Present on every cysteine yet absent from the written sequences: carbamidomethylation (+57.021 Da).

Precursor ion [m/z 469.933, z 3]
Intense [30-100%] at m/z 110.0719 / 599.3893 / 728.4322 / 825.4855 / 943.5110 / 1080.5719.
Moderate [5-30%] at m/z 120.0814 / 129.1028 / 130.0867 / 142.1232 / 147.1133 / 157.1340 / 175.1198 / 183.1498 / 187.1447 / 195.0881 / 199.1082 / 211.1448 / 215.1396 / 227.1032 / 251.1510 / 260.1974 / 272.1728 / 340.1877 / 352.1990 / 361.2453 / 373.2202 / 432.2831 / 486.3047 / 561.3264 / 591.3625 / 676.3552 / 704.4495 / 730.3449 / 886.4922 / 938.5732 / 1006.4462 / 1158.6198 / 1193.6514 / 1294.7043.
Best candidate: ITLHGPLDEATLK - 0.50 or LTLHGPLDEATLK - 0.50
Mass alone cannot separate the I and L versions.
Observed mass: 1406.777 Da
Ion assignments (top candidate): 1080.57 = y10; 943.51 = y9; 110.07 = Imm-H; 187.14 = a2; 676.36 = y6; 147.11 = y1; 1294.70 = y12; 886.49 = y8; 251.15 = LH internal; 129.10 = y1-H2O; 561.33 = y5; 183.15 = PL-CO internal; 432.28 = y4; 260.20 = y2; 352.20 = TLH internal; 215.14 = b2; 211.14 = PL internal; 361.25 = y3; 130.09 = y1-NH3; 195.09 = HG internal; 1193.65 = y11

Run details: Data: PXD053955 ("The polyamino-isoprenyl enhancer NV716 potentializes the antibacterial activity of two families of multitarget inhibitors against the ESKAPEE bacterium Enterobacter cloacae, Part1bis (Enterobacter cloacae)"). The sample originates from Enterobacter cloacae. The sample: strain: ATCC 23355; material: cell lysate; extract: streptavidin enrichment of click-labelled proteins. Proteins were cut into peptides with trypsin. MS instrument: Q Exactive Plus. Fragment peaks have been charge-reduced to 1+ wherever their charge could be determined.